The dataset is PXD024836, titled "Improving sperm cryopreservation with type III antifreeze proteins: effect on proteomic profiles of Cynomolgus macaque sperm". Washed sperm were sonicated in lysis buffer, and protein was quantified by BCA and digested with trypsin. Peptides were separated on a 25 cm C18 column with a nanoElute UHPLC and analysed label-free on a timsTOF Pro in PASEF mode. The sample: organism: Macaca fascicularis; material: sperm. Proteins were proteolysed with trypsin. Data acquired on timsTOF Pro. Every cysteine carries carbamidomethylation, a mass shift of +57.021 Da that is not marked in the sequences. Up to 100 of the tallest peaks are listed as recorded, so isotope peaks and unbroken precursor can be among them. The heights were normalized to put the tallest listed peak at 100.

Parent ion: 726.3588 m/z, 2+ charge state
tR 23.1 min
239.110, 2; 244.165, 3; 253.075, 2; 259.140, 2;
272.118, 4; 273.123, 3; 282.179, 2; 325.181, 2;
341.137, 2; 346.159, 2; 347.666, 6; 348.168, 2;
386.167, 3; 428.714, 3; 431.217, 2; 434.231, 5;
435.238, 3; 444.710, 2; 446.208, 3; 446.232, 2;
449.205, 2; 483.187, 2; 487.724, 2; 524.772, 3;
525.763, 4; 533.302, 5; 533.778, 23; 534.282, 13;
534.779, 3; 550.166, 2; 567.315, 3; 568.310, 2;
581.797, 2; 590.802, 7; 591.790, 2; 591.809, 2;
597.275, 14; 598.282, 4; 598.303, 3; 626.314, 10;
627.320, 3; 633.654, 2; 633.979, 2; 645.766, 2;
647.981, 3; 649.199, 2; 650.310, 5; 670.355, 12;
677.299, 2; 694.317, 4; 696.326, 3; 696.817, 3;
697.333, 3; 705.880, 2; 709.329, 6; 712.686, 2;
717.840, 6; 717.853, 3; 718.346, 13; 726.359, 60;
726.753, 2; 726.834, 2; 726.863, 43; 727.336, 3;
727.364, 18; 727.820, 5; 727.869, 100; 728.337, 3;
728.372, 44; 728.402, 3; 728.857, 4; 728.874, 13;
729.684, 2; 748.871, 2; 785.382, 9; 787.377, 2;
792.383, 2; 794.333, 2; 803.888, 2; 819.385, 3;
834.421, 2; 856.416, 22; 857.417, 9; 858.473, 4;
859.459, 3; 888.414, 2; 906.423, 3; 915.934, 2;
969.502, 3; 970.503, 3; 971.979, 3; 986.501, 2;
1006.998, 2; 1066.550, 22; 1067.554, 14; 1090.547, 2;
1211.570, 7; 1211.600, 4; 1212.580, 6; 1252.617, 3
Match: AEANPLADHVSATR (almost certain, 99%)
Chemical formula: C60H98N20O22; Explained intensity: 46%; Cleavages seen: 9 of 13; Precursor neutral mass: 1450.703 Da; Termini: one end was not made by the enzyme; Residues whose order the peaks leave open: A1-E2, S11-R14
Fragment annotation:
434.231 y(4)
533.302 y(5)
670.355 y(6)
785.382 y(7)
856.416 y(8)
428.714 y(8)++
969.502 y(9)
1066.550 y(10)
533.778 y(10)++
590.802 y(11)++
626.314 y(12)++
272.118 b(3)
386.167 b(4)
259.140 y(2)-NH3
524.772 y(10)-H2O++
581.797 y(11)-H2O++
650.310 b(7)-NH3
717.853 precursor-NH3++
726.359 precursor++
282.179 internal PLA
325.181 internal NPL
435.238 y(4) isotope
534.282 y(10)++ isotope
534.779 y(10)++ 2nd isotope
726.863 precursor++ isotope
727.364 precursor++ 2nd isotope
857.417 y(8) isotope
970.503 y(9) isotope
1067.554 y(10) isotope